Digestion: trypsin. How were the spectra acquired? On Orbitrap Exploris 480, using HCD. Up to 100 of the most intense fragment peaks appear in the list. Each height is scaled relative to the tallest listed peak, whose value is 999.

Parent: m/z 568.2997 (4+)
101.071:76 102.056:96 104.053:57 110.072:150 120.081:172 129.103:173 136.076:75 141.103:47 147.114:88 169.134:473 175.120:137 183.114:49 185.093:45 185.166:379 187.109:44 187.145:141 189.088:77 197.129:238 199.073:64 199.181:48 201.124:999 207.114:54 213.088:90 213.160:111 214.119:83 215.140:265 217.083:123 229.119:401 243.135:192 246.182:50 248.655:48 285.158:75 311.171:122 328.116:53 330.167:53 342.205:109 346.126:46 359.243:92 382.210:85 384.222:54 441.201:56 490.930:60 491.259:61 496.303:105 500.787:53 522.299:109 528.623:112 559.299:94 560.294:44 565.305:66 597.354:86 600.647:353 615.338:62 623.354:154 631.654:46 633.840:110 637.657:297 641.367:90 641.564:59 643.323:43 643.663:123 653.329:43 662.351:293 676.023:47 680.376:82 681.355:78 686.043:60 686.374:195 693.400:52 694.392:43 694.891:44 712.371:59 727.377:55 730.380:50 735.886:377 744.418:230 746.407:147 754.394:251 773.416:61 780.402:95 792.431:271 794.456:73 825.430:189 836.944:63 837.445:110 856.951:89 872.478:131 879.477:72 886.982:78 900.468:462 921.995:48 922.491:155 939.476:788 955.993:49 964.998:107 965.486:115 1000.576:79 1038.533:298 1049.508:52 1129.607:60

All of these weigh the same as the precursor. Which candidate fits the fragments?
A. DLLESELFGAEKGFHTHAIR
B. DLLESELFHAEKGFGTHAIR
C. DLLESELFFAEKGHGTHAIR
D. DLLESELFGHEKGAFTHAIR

Answer: D, DLLESELFGHEKGAFTHAIR. Match counts for b and y ions: 19 for A, 18 for B, 18 for C and 24 for D.

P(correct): 99%
Fragment assignments:
* 102.056 = imm E
* 110.072 = imm H
* 120.081 = imm F
* 175.120 = y1
* 189.088 = int ES-CO
* 199.073 = int ES-H2O
* 201.124 = a2
* 215.140 = int LE-CO
* 217.083 = int ES
* 229.119 = b2
* 243.135 = int LE
* 248.655 = y4^2
* 328.116 = int ESE-H2O
* 330.167 = int LES
* 342.205 = b3
* 346.126 = int ESE
* 359.243 = y3
* 490.930 = y13^3
* 491.259 = y13^3 iso1
* 496.303 = y4
* 500.787 = y9^2
* 528.623 = y14^3
* 597.354 = y5
* 600.647 = y16^3
* 633.840 = y11^2
* 643.663 = y17^3
* 662.351 = y12^2
* 681.355 = y18^3
* 727.377 = y13-NH3^2
* 735.886 = y13^2
* 744.418 = y6
* 792.431 = y14^2
* 856.951 = y15^2
* 872.478 = y8
* 900.468 = y16^2
* 955.993 = y17-H2O^2
* 964.998 = y17^2
* 1000.576 = y9
* 1129.607 = y10